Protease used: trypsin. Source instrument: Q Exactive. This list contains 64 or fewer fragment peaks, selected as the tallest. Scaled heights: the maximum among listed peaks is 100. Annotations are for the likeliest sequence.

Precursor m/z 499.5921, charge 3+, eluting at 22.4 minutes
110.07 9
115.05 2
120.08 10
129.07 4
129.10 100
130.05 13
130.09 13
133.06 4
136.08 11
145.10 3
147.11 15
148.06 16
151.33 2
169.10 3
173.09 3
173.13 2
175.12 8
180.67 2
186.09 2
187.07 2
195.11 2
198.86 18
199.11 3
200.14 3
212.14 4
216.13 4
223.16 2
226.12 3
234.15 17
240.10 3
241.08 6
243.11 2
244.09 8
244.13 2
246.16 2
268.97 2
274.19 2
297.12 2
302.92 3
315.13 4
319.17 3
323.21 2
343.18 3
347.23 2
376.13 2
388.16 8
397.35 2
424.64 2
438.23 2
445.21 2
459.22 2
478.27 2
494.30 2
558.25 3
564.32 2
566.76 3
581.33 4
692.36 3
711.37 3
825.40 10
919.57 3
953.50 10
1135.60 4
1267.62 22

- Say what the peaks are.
  147.11 -> y1 +K, 234.15 -> y2 +S, 347.23 -> y3 +L, 494.30 -> y4 +F, 581.33 -> y5 +S, 825.40 -> y7 +DE, 953.50 -> y8 +K, 1267.62 -> y11 +DQA, 173.09 -> b3++ +TKD, 129.10 -> y1-H2O, 130.09 -> y1-NH3, 216.13 -> y2-H2O, 692.36 -> y6-H2O, 212.14 -> b2-H2O, 566.76 -> b10-H2O++, 315.13 -> int DQA, 120.08 -> immonium F

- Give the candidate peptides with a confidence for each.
  1. TKDQAKDESFLSK	99%